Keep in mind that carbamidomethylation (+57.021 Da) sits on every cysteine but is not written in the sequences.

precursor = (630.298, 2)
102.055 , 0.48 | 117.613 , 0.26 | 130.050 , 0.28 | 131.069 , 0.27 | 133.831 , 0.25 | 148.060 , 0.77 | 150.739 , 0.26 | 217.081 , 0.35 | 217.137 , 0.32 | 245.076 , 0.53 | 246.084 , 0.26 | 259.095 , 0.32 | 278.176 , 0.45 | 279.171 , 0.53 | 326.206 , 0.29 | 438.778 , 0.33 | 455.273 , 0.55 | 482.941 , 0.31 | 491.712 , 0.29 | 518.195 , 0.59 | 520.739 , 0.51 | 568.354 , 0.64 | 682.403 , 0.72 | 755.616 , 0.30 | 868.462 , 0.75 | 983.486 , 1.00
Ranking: {"RLNAINGEDEE": "high, 99%"}
PTMs: none | Theoretical neutral mass: 1258.5790 Da | Protein: Large ribosomal subunit protein uL18 C-terminal eukaryotes domain-containing protein (LOC112288928, A9TXS7) | Position in protein: 283-293 | Protein's organism: Physcomitrium patens | Observed mass: 1258.581 Da | Residues the ladder does not order: R1-A4, G7-E8
Assigned peaks:
148.060,y1+
455.273,b4+
568.354,b5+
682.403,b6+
868.462,b8+
983.486,b9+
130.050,y1-H2O+
259.095,y2-H2O+
217.081,int. ED-CO
245.076,int. ED
102.055,immonium E

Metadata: The sample under study is from Physcomitrium patens. The study asks how loss of the plastid/mitochondrial glutathione reductase GR1 affects the moss proteome and redox balance. Wild-type background (redox sensor line) and gr1 knockout protonema were metabolically labelled with 15N and mixed, under low light or after 1 h of high light, with one label swap per light condition. Sample details: material: protonema; treatment: high light; time: 1 h; mixed genotypes: wild type background (plastid roGFP2 sensor line) and gr1 knockout. Digestion: trypsin. Spectra were acquired by HCD fragmentation; the instrument was Q Exactive.